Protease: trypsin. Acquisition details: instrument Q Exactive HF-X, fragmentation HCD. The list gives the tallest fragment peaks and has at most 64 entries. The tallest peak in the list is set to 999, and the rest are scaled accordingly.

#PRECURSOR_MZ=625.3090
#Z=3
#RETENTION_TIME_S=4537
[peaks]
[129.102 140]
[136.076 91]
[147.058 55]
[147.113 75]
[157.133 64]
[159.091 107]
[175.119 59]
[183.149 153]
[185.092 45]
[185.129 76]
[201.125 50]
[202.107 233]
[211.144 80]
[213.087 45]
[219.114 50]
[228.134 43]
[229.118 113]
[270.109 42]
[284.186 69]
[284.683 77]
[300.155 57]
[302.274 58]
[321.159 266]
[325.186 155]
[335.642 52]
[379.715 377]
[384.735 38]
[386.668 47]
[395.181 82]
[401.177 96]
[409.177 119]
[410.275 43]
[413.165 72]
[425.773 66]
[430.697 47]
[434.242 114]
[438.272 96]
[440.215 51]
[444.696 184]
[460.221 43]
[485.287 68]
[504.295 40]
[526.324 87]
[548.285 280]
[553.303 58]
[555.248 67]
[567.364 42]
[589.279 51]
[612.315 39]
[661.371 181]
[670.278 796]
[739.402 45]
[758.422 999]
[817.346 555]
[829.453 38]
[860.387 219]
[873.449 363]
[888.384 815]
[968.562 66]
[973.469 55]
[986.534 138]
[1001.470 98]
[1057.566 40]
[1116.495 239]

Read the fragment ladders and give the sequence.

Precursor at m/z 625.3090 and 3+, hence neutral mass 1872.905 Da.

Reading from the C-terminal end, the y series starts at water plus a proton (19.018):
y1 147.113: +128.095 = K
y? 321.159: +174.046 = possibly S + S
y? 434.242: +113.083 = L/I
y? 548.285: +114.043 = N
y? 661.371: +113.086 = L/I
y? 758.422: +97.051 = P
y? 873.449: +115.027 = D
y? 986.534: +113.085 = L/I
y? 1057.566: +71.032 = A
Step from the last y ion to MH+: 816.35 = unidentified residues

We read the b series from the N-terminus, starting from a proton (1.007):
b? 401.177: +400.170 = unidentified residues
b? 555.248: +154.071 = a gap, perhaps G + P
b? 670.278: +115.030 = D
b? 817.346: +147.068 = F
b? 888.384: +71.038 = A
b? 1001.470: +113.086 = L/I
b? 1116.495: +115.025 = D

Together the steps give <400.170><154.071>DFALDPLNL<174.046>K, with each open stretch written as its mass. L = Leu or Ile.

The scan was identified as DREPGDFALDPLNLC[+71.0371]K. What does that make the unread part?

DRE accounts for the 400.170 gap (calc. 400.171).
PG accounts for the 154.071 gap (calc. 154.074).
C[+71.0371] accounts for the 174.046 gap (calc. 174.046).
The whole peptide comes to 1872.904 Da, against 1872.905 measured.

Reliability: 0.90
Assigned peaks: 147.113: y1; 321.159: y2; 434.242: y3; 548.285: y4; 661.371: y5; 758.422: y6; 379.715: y6 2+; 873.449: y7; 986.534: y8; 1057.566: y9; 401.177: b3; 555.248: b5; 670.278: b6; 335.642: b6 2+; 817.346: b7; 409.177: b7 2+; 888.384: b8; 444.696: b8 2+; 1001.470: b9; 1116.495: b10; 129.102: y1-H2O; 860.387: a8; 973.469: a9; 157.133: int(AL-CO); 183.149: int(PL-CO); 185.092: int(DP-CO); 185.129: int(AL); 201.125: int(LD-CO); 211.144: int(PL); 213.087: int(DP); 219.114: int(FA); 228.134: int(LN); 229.118: int(LD); 270.109: int(PGD); 300.155: int(ALD); 325.186: int(PLN); 438.272: int(PLNL); 440.215: int(DPLN); 612.315: int(PLNLC[+71.0371])